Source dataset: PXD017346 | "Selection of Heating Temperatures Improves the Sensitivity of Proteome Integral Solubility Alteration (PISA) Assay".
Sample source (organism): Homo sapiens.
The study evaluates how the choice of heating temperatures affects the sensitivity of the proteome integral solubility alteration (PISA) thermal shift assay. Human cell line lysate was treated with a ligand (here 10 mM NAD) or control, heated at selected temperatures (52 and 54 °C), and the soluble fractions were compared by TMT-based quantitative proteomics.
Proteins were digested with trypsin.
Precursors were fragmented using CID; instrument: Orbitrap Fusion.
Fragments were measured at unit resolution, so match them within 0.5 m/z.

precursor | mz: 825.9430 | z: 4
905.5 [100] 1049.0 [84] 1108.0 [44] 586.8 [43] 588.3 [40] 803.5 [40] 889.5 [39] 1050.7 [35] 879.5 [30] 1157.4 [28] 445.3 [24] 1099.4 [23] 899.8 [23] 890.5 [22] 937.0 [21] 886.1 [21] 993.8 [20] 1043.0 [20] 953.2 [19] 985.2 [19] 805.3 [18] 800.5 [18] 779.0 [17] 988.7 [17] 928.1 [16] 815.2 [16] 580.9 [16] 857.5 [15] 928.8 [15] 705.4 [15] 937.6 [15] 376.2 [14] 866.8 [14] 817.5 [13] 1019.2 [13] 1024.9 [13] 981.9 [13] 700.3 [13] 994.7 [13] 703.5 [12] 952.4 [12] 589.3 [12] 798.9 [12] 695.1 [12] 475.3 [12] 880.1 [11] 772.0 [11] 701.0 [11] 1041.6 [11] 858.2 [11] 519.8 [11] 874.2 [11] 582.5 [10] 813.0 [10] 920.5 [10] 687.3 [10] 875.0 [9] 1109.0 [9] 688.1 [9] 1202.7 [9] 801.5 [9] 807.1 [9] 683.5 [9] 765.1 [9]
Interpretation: no peptide assigned